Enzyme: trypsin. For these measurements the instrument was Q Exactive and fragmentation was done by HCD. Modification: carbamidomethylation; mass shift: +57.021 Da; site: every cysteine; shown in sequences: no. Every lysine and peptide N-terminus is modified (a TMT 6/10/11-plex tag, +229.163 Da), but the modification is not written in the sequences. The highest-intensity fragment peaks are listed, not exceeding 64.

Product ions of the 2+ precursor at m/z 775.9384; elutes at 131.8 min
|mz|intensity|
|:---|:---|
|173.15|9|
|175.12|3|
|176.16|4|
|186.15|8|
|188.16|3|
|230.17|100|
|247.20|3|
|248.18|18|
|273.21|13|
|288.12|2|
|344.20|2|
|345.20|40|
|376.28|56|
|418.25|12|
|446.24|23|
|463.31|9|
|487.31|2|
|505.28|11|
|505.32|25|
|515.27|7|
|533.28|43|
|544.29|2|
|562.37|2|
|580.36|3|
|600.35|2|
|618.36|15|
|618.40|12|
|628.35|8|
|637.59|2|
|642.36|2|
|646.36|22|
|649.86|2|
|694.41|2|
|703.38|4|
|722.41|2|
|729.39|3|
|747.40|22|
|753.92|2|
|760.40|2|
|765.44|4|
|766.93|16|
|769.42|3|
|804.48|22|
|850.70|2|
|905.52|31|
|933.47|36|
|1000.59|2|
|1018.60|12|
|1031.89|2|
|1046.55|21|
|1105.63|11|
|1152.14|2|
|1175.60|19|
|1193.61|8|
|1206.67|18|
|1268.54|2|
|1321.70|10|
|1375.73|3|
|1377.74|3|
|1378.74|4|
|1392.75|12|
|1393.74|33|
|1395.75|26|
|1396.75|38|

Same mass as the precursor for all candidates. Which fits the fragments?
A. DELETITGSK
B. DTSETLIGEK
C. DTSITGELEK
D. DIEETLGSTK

DTSITGELEK, labeled C. b and y ions matched in the spectrum: 6 for A, 10 for B, 15 for C and 5 for D.

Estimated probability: 99%
Marked peaks:
y1 +K	376.28
y2 +E	505.32
y3 +L	618.40
y6 +TGE	905.52
y7 +I	1018.60
y8 +S	1105.63
y9 +T	1206.67
b1 +D	345.20
b2 +T	446.24
b3 +S	533.28
b4 +I	646.36
b5 +T	747.40
b7 +GE	933.47
b8 +L	1046.55
b9 +E	1175.60
y2-H2O	487.31
y7-H2O	1000.59
b3-H2O	515.27
b4-H2O	628.35
b5-H2O	729.39
a2	418.25
a3	505.28
prec-H2O^2	766.93
internal TGE	288.12
tag ion	230.17